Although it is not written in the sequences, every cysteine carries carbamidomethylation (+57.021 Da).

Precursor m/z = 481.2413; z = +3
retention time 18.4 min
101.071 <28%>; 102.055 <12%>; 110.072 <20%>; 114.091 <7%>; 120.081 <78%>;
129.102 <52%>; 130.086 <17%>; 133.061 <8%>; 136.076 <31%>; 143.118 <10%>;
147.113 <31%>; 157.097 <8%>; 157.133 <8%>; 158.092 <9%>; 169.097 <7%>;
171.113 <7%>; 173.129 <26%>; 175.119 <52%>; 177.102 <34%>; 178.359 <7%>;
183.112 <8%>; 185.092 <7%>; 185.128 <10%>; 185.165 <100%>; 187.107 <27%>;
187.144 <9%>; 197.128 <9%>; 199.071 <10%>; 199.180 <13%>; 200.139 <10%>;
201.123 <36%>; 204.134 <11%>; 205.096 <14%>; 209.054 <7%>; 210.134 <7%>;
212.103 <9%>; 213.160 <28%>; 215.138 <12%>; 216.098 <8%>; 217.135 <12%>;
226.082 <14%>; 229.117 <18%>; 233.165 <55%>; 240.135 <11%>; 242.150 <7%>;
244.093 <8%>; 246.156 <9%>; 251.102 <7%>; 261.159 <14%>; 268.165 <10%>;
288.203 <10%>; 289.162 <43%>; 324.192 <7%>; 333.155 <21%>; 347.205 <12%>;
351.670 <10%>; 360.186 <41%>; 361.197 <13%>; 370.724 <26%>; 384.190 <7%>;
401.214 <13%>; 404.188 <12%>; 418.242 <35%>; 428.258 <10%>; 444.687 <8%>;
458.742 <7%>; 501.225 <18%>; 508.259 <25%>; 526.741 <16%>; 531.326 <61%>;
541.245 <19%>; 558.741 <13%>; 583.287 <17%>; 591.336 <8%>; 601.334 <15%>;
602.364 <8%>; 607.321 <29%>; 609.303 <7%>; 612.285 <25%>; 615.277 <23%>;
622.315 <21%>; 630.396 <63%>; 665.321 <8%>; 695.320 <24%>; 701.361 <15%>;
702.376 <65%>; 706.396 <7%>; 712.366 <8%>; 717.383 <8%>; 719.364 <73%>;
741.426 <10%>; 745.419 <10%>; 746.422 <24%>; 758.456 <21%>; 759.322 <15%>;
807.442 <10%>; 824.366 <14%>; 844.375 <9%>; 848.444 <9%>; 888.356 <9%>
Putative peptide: LVLDLEM[+15.9949]AHDNR 0.99
Formula: C60H100N18O21S
Monoisotopic mass: 1440.7031 Da
Precursor mass error: -0.7 ppm
Explained intensity: 25%
Cleavages seen: 10 of 11
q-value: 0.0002
Organism: Vibrio cholerae
Order not shown by the fragments: L1-V2
Peaks accounted for: {"imm E": 102.055, "imm H": 110.072, "y1-NH3": 158.092, "y1": 175.119, "a2": 185.165, "b2": 213.160, "y2": 289.162, "y3": 404.188, "y7++": 444.687, "y8++": 501.225, "y9-CH4SO++": 526.741, "y4": 541.245, "y9++": 558.741, "y10-CH4SO++": 583.287, "y5": 612.285, "y10++": 615.277, "y6-CH4SO": 695.320, "y6": 759.322, "y7-CH4SO": 824.366, "y7": 888.356}

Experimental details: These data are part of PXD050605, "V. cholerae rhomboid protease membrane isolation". organism=Vibrio cholerae O1 biovar El Tor str. N16961. Membrane fractions of Vibrio cholerae wild type, a glpG deletion mutant and an rssP insertion mutant were compared by label-free proteomics. The aim was to find proteins that need the rhomboid proteases GlpG or RssP for membrane localization. Experimental condition: strain: N16961; material: membrane fraction; fraction: gel band 10. Digestion enzyme: trypsin. Instrument for these spectra: Orbitrap Fusion Lumos.